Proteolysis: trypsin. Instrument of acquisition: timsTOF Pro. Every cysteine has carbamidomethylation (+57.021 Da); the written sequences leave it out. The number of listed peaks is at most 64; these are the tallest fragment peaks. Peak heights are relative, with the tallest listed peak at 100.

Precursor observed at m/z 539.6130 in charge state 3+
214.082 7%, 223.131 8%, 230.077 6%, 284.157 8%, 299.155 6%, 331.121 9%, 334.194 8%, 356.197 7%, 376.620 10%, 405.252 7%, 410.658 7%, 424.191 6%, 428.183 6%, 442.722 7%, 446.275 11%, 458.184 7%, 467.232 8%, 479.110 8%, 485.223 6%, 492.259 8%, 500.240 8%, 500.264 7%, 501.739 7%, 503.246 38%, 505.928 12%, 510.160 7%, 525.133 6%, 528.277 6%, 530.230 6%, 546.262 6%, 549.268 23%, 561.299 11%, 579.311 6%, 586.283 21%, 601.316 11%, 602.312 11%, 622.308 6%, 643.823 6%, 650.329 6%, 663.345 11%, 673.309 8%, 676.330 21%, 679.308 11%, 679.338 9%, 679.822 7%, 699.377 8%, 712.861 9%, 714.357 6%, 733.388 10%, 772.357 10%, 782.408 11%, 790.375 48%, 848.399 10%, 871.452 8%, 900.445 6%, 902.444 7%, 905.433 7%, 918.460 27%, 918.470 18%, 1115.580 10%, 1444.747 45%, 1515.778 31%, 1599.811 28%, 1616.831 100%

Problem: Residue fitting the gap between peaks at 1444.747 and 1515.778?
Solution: The peaks are 71.031 apart, matching alanine (A) with residue mass 71.037.

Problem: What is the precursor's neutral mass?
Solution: 1615.817 Da [(m/z − 1.00728) × 3].

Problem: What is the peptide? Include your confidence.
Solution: TADKSPVKNDDLWK
Confidence: 99%
Competing matches: none

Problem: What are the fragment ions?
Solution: [(446.275, "y3"), (500.264, "y8-H2O²⁺"), (503.246, "b5"), (505.928, "y13³⁺"), (561.299, "y4"), (586.283, "b11²⁺"), (601.316, "y10²⁺"), (676.330, "y5"), (699.377, "b7"), (714.357, "y12-NH3²⁺"), (772.357, "y6-H2O"), (790.375, "y6"), (918.470, "y7"), (1444.747, "y12"), (1515.778, "y13"), (1616.831, "precursor")]